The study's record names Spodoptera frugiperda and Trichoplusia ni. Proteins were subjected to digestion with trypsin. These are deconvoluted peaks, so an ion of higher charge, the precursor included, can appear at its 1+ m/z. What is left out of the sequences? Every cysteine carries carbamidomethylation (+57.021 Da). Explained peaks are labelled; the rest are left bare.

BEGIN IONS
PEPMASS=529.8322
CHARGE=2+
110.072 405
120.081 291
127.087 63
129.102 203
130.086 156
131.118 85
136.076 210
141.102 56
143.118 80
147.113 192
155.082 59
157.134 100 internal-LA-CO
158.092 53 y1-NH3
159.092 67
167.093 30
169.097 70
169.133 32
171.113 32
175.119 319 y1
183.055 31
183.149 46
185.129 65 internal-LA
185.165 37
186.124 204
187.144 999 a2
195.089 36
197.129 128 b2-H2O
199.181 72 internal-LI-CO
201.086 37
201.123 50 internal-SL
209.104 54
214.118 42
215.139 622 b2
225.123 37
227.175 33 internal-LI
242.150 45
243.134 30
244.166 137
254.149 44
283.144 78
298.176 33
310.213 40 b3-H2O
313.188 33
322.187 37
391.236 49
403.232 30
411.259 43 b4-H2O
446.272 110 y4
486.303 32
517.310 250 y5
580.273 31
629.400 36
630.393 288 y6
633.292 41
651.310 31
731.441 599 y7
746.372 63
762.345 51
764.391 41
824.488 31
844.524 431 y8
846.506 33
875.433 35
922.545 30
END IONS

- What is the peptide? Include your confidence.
  TLITLASLAR
Estimated probability: 0.99
Other possibilities: -